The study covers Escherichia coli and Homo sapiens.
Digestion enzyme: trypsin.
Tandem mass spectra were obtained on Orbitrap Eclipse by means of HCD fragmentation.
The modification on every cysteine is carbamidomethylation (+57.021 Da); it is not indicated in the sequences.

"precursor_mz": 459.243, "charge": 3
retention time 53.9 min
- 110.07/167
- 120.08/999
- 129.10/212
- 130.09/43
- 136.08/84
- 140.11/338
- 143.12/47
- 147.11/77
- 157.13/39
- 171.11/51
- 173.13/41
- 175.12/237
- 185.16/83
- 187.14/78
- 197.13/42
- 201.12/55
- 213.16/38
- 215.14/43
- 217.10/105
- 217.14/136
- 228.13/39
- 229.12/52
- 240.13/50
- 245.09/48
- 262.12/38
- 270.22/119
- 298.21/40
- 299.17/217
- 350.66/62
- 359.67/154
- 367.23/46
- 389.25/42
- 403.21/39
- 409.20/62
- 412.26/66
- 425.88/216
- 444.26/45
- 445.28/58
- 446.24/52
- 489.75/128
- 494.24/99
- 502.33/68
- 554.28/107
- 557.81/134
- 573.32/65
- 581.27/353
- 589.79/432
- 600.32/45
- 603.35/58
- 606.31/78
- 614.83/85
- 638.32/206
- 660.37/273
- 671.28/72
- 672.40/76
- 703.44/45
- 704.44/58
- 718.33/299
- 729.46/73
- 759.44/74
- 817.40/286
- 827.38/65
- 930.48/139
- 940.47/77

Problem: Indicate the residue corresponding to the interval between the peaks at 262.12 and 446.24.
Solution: The spacing of 184.12 matches lysine (K) with propionylation, whose residue mass is 184.12.

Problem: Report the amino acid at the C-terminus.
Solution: R = arginine.

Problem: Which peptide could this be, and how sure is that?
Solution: FNK(prop)IVHSSMTR
Confidence: 0.90
Not ruled out: nothing close

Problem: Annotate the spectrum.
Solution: 110.07 [H immonium], 120.08 [F immonium], 175.12 [y1], 185.16 [internal IV-CO], 213.16 [internal IV], 245.09 [b2-NH3], 262.12 [b2], 270.22 [internal K(prop)I-CO], 298.21 [internal K(prop)I], 299.17 [internal NK(prop)], 350.66 [y6-H2O^2], 359.67 [y6^2], 409.20 [y7^2], 412.26 [internal NK(prop)I], 446.24 [b3], 494.24 [y4], 557.81 [y9^2], 581.27 [y5], 606.31 [y10-NH3^2], 614.83 [y10^2], 718.33 [y6], 817.40 [y7], 930.48 [y8]

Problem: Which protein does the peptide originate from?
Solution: Serine/threonine-protein phosphatase PGAM5, mitochondrial (PGAM5, Q96HS1, Homo sapiens), residues 142 to 152.

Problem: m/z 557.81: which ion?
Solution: mz=557.81; ion=y9^2; description=the last 9 residues (KIVHSSMTR), charge 2+